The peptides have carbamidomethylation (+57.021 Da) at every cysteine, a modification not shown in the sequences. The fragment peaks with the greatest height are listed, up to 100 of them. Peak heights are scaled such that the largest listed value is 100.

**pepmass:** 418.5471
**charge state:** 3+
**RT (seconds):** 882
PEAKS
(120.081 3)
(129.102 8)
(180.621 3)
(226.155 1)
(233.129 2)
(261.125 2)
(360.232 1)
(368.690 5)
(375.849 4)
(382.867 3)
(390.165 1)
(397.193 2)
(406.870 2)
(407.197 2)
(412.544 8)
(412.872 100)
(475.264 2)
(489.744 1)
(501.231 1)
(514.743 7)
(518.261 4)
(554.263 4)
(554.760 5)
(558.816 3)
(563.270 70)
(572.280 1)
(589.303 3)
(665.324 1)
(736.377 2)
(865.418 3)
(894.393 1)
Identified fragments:
- 360.232: y3+
- 180.621: y3++
- 475.264: y4+
- 589.303: y5+
- 736.377: y6+
- 368.690: y6++
- 865.418: y7+
- 514.743: y8++
- 563.270: y9++
- 375.849: y9+++
- 226.155: b2+
- 518.261: b4+
- 665.324: b5+
- 894.393: b7+
- 554.263: b9++
- 129.102: y1-H2O+
- 572.280: y5-NH3+
- 554.760: y9-NH3++
- 501.231: b4-NH3+
- 412.544: precursor-H2O+++
- 412.872: precursor-NH3+++
- 233.129: int(PY-CO)
- 261.125: int(PY)
- 390.165: int(PYE)
- 120.081: imm F
Ranking:
  KPYEFNDRGK | almost certain, 99%
Elemental formula: C56H84N16O17
Backbone bonds with an ion: 8 of 9
Measured neutral mass: 1252.619 Da
Order taken from the database: R8-G9

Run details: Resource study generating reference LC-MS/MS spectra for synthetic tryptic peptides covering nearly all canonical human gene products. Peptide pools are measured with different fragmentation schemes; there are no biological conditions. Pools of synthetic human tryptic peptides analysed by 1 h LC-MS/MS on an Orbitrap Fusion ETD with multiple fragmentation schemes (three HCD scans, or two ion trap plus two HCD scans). Recorded for this sample: run type: standard. Fragmentation was done with HCD. No biological sample was used; the peptides were synthesised.